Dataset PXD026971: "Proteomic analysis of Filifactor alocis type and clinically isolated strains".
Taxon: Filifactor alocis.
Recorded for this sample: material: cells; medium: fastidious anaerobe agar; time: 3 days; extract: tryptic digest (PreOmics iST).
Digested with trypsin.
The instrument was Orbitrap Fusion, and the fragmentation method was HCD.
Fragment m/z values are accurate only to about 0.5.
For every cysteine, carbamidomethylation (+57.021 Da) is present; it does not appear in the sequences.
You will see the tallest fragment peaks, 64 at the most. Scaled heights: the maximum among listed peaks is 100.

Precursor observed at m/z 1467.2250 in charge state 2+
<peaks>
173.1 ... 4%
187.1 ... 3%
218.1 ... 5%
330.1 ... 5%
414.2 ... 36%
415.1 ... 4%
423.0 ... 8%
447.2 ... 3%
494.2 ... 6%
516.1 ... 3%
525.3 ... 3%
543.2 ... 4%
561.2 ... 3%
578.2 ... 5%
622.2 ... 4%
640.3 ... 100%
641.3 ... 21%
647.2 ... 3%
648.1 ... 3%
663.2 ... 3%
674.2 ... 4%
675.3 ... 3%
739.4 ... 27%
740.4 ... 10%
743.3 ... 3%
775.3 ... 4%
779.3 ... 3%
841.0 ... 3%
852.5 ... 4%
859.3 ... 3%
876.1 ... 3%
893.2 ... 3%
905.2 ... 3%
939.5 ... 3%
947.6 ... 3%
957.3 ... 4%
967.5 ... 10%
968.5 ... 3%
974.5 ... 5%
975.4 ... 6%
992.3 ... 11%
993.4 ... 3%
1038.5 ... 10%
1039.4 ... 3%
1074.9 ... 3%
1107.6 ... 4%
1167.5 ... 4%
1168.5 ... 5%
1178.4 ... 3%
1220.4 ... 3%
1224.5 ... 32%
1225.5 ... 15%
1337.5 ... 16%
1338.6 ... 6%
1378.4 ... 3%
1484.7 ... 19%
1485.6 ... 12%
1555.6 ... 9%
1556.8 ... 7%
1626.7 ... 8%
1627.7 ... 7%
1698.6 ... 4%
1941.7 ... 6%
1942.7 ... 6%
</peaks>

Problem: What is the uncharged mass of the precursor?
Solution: That works out to 2932.435 Da: (m/z − 1.00728) × 2.

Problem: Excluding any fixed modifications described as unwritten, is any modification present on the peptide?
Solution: No modifications to list.

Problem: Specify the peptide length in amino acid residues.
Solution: It contains 28 residues.

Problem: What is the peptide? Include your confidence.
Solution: SIEFTNSNVDEAAAFIGEADIVPEPVAK
Estimated probability: 0.99

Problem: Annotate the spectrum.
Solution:
640.3: y6+
414.2: y4+
1224.5: y12+
739.4: y7+
641.3: y6+ iso1
1484.7: y14+
1337.5: y13+
1225.5: y12+ iso1
1485.6: y14+ iso1
992.3: b9+
967.5: y9+
1038.5: y10+
740.4: y7+ iso1
1555.6: y15+
1626.7: y16+
1627.7: y16+ iso1
1556.8: y15+ iso1
1338.6: y13+ iso1
975.4: b9-NH3+
578.2: b5+
330.1: b3+
974.5: b9-H2O+
218.1: y2+
173.1: a2+
674.2: b6-H2O+
852.5: y8+
543.2: y5+
1167.5: y11+
415.1: y4+ iso1
622.2: y6-H2O+
1039.4: y10+ iso1
876.1: b8-NH3+
968.5: y9+ iso1
779.3: b7+
561.2: b5-NH3+
993.4: b9+ iso1
1378.4: b13+
893.2: b8+
525.3: y5-H2O+

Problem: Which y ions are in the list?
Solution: y2, y4, y5, y6, y7, y8, y9, y10, y11, y12, y13, y14, y15 and y16.

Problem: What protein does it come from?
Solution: Uncharacterized protein (HMPREF0389_01271, D6GT33), residues 262 to 289.